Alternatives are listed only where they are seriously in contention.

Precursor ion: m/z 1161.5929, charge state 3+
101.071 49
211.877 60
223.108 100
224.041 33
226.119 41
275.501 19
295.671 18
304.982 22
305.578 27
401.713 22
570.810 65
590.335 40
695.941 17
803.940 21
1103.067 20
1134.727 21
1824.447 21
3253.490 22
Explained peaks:
- 590.335: y5
- 295.671: y5++
- 401.713: y7++ +PD
- 570.810: y11++
- 1103.067: y21-NH3++
- 223.108: a2
- 226.119: internal QP
- 101.071: Q immonium
Peptide matches:
1. SYQPQSQQQSVQPQLQSISSLPAGIPDGTTRR (60%)

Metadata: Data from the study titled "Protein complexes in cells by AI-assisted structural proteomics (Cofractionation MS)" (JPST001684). The biological source of the sample is Bacillus subtilis subsp. subtilis str. 168. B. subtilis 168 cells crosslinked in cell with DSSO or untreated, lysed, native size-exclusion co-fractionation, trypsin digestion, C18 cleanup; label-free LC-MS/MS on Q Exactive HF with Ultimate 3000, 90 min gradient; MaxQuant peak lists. Digest: trypsin.